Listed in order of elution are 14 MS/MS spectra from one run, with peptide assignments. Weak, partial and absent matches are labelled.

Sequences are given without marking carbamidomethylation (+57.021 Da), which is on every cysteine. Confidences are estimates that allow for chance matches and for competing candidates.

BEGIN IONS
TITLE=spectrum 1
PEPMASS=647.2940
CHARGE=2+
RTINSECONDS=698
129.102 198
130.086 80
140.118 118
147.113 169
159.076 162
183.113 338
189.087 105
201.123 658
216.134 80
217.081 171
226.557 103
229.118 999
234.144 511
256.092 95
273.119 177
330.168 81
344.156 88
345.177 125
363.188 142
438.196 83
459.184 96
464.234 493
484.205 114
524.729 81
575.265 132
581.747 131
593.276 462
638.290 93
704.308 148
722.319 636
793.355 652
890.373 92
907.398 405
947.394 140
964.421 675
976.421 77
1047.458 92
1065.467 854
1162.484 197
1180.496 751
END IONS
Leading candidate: IDTGNAEETESK, almost certain
PTMs: none; Calculated monoisotopic mass: 1292.5732 Da; Mass error: +0.2 ppm; Matched intensity: 92%; Cleavages seen: 11 of 11; Residues the ladder does not order: none
Peaks accounted for: {"147.113": "y1+", "234.144": "y2+", "363.188": "y3+", "464.234": "y4+", "593.276": "y5+", "722.319": "y6+", "793.355": "y7+", "907.398": "y8+", "964.421": "y9+", "1065.467": "y10+", "1180.496": "y11+", "229.118": "b2+", "330.168": "b3+", "129.102": "y1-H2O+", "130.086": "y1-NH3+", "216.134": "y2-H2O+", "345.177": "y3-H2O+", "575.265": "y5-H2O+", "704.308": "y6-H2O+", "890.373": "y8-NH3+", "947.394": "y9-NH3+", "1047.458": "y10-H2O+", "524.729": "y10-NH3++", "1162.484": "y11-H2O+", "581.747": "y11-H2O++", "484.205": "b5-NH3+", "201.123": "a2+", "638.290": "precursor-H2O++", "159.076": "internal-TG", "189.087": "internal-DT-CO", "217.081": "internal-DT", "273.119": "internal-TGN", "344.156": "internal-TGNA"}

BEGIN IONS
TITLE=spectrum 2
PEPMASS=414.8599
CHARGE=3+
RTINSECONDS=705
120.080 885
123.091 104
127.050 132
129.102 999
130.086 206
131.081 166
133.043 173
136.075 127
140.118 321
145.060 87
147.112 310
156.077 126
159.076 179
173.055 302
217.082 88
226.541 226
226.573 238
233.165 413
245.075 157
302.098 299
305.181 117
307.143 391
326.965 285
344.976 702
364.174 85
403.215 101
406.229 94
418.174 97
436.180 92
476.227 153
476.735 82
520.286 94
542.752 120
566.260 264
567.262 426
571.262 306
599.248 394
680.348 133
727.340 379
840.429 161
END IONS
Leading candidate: DGTEFSFPTNK, more likely than not; or TGACKYGPTCK, less likely
More than one sequence is compatible with the scan.
Peaks accounted for, assuming the first: {"147.112": "y1+", "131.081": "y2++", "840.429": "y7+", "173.055": "b2+", "129.102": "y1-H2O+", "130.086": "y1-NH3+", "476.227": "y8-H2O++", "145.060": "a2+", "120.080": "imm F"}

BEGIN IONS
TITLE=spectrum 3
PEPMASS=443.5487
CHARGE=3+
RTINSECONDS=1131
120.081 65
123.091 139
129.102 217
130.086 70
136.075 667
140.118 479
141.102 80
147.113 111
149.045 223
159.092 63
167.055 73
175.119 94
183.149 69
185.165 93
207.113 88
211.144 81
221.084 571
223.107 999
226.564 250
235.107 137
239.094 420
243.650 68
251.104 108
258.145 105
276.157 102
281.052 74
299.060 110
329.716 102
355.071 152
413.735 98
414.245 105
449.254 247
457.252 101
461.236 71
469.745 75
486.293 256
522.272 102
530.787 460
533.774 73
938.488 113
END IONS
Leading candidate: DFDSRGPPPGAGR, highly likely
PTMs: none; Calculated monoisotopic mass: 1327.6269 Da; Mass error: -2.0 ppm; Matched intensity: 6%; Cleavages seen: 3 of 12; Residues the ladder does not order: D1-F2, D3-P8, P9-G12
Peaks accounted for: {"175.119": "y1+", "457.252": "y5+", "533.774": "y11++", "235.107": "a2+", "120.081": "imm F"}

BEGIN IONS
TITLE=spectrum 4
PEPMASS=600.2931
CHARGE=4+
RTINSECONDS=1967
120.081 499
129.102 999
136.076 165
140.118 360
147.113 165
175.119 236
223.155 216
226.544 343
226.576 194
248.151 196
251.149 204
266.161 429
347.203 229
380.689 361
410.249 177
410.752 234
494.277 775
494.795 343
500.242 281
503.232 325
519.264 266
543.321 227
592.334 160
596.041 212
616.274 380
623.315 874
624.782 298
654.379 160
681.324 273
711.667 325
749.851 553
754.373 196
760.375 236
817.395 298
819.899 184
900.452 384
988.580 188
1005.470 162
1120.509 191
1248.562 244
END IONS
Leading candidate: HKGSFETIHIQDSTGHEFATR, almost certain
PTMs: none; Calculated monoisotopic mass: 2397.1462 Da; Mass error: -1.2 ppm; Matched intensity: 70%; Cleavages seen: 13 of 20; Residues the ladder does not order: G3-I8, S13-T14, A19-T20
Peaks accounted for: {"175.119": "y1+", "347.203": "y3+", "494.277": "y4+", "623.315": "y5+", "760.375": "y6+", "380.689": "y6++", "817.395": "y7+", "1005.470": "y9+", "503.232": "y9++", "1120.509": "y10+", "1248.562": "y11+", "624.782": "y11++", "681.324": "y12++", "749.851": "y13++", "500.242": "y13+++", "711.667": "y19+++", "754.373": "y20+++", "266.161": "b2+", "900.452": "b8+", "519.264": "b9++", "819.899": "b15++", "616.274": "y11-NH3++", "248.151": "b2-H2O+", "596.041": "precursor-NH3++++", "223.155": "internal-IH-CO", "251.149": "internal-IH", "120.081": "imm F"}

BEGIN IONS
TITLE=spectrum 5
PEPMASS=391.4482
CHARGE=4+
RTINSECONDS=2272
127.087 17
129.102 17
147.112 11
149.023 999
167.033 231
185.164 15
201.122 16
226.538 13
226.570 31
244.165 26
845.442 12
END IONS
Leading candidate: AMDLSMKHEYLPK, about even
Peaks accounted for: {"147.112": "y1+", "244.165": "y2+", "129.102": "y1-H2O+"}

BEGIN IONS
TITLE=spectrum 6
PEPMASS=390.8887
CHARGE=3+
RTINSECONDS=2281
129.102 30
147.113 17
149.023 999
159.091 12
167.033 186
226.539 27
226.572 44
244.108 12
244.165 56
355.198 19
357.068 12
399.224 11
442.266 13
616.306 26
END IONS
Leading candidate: AKELLGWEPK, highly likely
PTMs: none; Calculated monoisotopic mass: 1169.6445 Da; Mass error: -0.2 ppm; Matched intensity: 12%; Cleavages seen: 4 of 9; Residues the ladder does not order: A1-L4, G6-E8
Peaks accounted for: {"147.113": "y1+", "244.165": "y2+", "616.306": "y5+", "442.266": "b4+", "129.102": "y1-H2O+", "355.198": "y3-H2O+", "159.091": "imm W"}

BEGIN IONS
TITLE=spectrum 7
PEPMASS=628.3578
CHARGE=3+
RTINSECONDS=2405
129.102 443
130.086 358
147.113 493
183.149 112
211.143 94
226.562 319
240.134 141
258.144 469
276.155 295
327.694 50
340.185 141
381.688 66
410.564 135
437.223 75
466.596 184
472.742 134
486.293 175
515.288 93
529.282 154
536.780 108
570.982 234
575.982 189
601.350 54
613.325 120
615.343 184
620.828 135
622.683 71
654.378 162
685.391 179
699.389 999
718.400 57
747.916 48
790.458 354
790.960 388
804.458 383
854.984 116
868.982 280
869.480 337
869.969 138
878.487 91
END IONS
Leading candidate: TLLLPSVNVFNAQPLEK, highly likely
PTMs: none; Calculated monoisotopic mass: 1882.0564 Da; Mass error: -2.6 ppm; Matched intensity: 32%; Cleavages seen: 4 of 16; Residues the ladder does not order: T1-N11, A12-Q13, P14-L15
Peaks accounted for: {"147.113": "y1+", "276.155": "y2+", "486.293": "y4+", "685.391": "y6+", "129.102": "y1-H2O+", "130.086": "y1-NH3+", "258.144": "y2-H2O+", "620.828": "y11-H2O++", "622.683": "precursor-NH3+++", "340.185": "internal-PLE"}

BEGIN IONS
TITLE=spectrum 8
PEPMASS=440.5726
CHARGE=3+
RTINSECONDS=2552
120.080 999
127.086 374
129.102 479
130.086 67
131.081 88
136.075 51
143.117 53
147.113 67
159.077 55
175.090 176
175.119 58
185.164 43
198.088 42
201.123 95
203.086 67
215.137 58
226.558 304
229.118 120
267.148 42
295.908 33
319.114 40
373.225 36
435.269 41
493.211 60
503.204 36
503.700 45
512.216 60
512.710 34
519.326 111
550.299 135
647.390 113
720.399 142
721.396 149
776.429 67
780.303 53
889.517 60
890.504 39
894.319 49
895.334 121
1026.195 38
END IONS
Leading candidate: AMVELEGAPFKK, almost certain
PTMs: none; Calculated monoisotopic mass: 1318.6955 Da; Mass error: +0.3 ppm; Matched intensity: 48%; Cleavages seen: 6 of 11; Residues the ladder does not order: A1-M2, V3-E4, G7-A8, P9-K11
Peaks accounted for: {"147.113": "y1+", "519.326": "y4+", "647.390": "y6+", "776.429": "y7+", "889.517": "y8+", "203.086": "b2+", "129.102": "y1-H2O+", "130.086": "y1-NH3+", "175.090": "a2+", "373.225": "internal-PFK", "120.080": "imm F"}

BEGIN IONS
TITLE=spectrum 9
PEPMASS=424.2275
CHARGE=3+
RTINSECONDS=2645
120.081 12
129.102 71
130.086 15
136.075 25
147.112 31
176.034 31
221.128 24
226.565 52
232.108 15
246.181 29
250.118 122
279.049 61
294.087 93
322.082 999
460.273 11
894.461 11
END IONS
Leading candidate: TFKVGDYVDVK, highly likely
PTMs: none; Calculated monoisotopic mass: 1269.6605 Da; Mass error: +0.1 ppm; Matched intensity: 14%; Cleavages seen: 4 of 10; Residues the ladder does not order: T1-K3, V4-Y7, V8-D9
Peaks accounted for: {"147.112": "y1+", "246.181": "y2+", "460.273": "y4+", "894.461": "y8+", "129.102": "y1-H2O+", "130.086": "y1-NH3+", "221.128": "a2+", "120.081": "imm F", "136.075": "imm Y"}

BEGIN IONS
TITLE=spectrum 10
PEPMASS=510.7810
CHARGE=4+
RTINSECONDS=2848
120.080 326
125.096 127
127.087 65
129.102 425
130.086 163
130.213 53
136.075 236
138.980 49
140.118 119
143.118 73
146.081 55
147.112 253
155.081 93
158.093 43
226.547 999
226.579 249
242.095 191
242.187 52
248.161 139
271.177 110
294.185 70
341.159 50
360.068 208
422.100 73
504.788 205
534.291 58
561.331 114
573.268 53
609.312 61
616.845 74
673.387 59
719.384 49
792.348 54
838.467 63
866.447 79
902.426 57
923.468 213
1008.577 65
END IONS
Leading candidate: LKEYANAEIGLDKYAITK, highly likely
PTMs: none; Calculated monoisotopic mass: 2039.0939 Da; Mass error: +0.5 ppm; Matched intensity: 36%; Cleavages seen: 8 of 17; Protein's organism: Arabidopsis thaliana; Residues the ladder does not order: L1-K2, E3-Y4, A5-N6, A7-E8, G10-L11, D12-I16
Peaks accounted for: {"147.112": "y1+", "248.161": "y2+", "838.467": "y7+", "1008.577": "y9+", "504.788": "y9++", "561.331": "y10++", "242.187": "b2+", "534.291": "b4+", "719.384": "b6+", "129.102": "y1-H2O+", "130.086": "y1-NH3+", "616.845": "y11-H2O++", "902.426": "b8-NH3+", "136.075": "imm Y"}

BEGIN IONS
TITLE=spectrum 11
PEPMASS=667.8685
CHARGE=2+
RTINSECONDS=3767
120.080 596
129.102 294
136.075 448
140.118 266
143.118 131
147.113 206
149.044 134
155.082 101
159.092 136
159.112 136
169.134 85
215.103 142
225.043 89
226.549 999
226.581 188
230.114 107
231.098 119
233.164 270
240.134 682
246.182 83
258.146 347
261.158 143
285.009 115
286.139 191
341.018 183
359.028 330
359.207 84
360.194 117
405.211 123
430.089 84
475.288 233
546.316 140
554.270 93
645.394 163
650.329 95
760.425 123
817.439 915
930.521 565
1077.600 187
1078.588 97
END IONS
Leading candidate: GSLFLGDVATQVK, almost certain
PTMs: none; Calculated monoisotopic mass: 1333.7242 Da; Mass error: -1.3 ppm; Matched intensity: 58%; Cleavages seen: 9 of 12; Residues the ladder does not order: G1-L3, T10-Q11
Peaks accounted for: {"147.113": "y1+", "246.182": "y2+", "475.288": "y4+", "546.316": "y5+", "645.394": "y6+", "760.425": "y7+", "817.439": "y8+", "930.521": "y9+", "1077.600": "y10+", "258.146": "b3+", "405.211": "b4+", "129.102": "y1-H2O+", "240.134": "b3-H2O+", "215.103": "internal-DV", "230.114": "internal-TQ", "233.164": "internal-LF-CO", "261.158": "internal-LF", "286.139": "internal-LGD", "120.080": "imm F"}

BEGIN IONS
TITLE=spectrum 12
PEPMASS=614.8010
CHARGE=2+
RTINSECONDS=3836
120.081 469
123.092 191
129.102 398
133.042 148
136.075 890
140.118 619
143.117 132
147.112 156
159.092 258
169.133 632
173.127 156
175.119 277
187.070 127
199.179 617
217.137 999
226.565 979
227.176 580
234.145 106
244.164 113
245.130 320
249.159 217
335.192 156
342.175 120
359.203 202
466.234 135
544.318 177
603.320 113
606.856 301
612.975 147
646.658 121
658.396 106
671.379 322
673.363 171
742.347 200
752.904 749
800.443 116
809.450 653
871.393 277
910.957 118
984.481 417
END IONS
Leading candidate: IMIEEFMTSK, almost certain
PTMs: none; Calculated monoisotopic mass: 1227.5879 Da; Mass error: -0.4 ppm; Matched intensity: 28%; Cleavages seen: 7 of 9; Residues the ladder does not order: I1-M2, E5-F6
Peaks accounted for: {"147.112": "y1+", "234.145": "y2+", "335.192": "y3+", "466.234": "y4+", "742.347": "y6+", "871.393": "y7+", "984.481": "y8+", "245.130": "b2+", "129.102": "y1-H2O+", "217.137": "a2+", "120.081": "imm F"}

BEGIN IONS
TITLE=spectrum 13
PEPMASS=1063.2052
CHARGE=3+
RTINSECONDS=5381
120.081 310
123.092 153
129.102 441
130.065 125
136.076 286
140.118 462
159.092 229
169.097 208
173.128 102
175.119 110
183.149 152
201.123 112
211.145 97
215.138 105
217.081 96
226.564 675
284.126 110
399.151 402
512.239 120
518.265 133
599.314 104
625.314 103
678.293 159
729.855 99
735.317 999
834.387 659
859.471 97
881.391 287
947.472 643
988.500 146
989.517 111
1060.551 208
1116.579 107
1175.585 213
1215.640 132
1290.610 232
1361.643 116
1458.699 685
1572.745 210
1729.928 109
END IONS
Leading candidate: VKNQEFLEQVSSLLNPADDILVGCQSGAR, almost certain
PTMs: only the fixed ones; Calculated monoisotopic mass: 3186.5979 Da; Mass error: -1.3 ppm; Matched intensity: 67%; Cleavages seen: 17 of 28; Residues the ladder does not order: V1-E5, F6-L7, S11-L14, Q25-A28
Peaks accounted for: {"175.119": "y1+", "518.265": "y5+", "678.293": "y6+", "735.317": "y7+", "834.387": "y8+", "947.472": "y9+", "1060.551": "y10+", "1175.585": "y11+", "1290.610": "y12+", "1361.643": "y13+", "1458.699": "y14+", "729.855": "y14++", "1572.745": "y15+", "599.314": "b5+", "859.471": "b7+", "988.500": "b8+", "1116.579": "b9+", "1215.640": "b10+", "1729.928": "b15+", "211.145": "b2-NH3+", "169.097": "internal-PA", "173.128": "internal-SL-CO", "201.123": "internal-SL", "284.126": "internal-PAD", "399.151": "internal-PADD", "625.314": "internal-PADDIL", "120.081": "imm F"}

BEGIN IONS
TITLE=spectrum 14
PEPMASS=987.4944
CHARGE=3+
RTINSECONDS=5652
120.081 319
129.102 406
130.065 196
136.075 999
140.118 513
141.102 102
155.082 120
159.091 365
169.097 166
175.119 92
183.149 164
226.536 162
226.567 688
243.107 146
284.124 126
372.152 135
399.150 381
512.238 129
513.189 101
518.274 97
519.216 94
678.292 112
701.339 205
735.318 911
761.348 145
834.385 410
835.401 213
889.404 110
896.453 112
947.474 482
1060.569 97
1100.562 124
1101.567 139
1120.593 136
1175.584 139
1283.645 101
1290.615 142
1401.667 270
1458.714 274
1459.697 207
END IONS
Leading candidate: NQEFLEQVSSLLNPADDILVGCQSGAR, highly likely
PTMs: only the fixed ones; Calculated monoisotopic mass: 2959.4345 Da; Mass error: +9.1 ppm; Matched intensity: 45%; Cleavages seen: 15 of 26; Residues the ladder does not order: N1-Q2, L5-E6, V8-N13, P14-A15, Q23-A26
Peaks accounted for: {"175.119": "y1+", "518.274": "y5+", "678.292": "y6+", "735.318": "y7+", "834.385": "y8+", "947.474": "y9+", "1060.569": "y10+", "1175.584": "y11+", "1290.615": "y12+", "1458.714": "y14+", "1100.562": "y21++", "243.107": "b2+", "372.152": "b3+", "519.216": "b4+", "761.348": "b6+", "889.404": "b7+", "284.124": "internal-PAD", "399.150": "internal-PADD", "512.238": "internal-PADDI", "120.081": "imm F"}

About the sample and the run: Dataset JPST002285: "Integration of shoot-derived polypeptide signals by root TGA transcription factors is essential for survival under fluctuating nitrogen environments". Derived from Arabidopsis thaliana. Protein cleavage by trypsin. Note that the data were acquired on Orbitrap Exploris 480 with HCD fragmentation.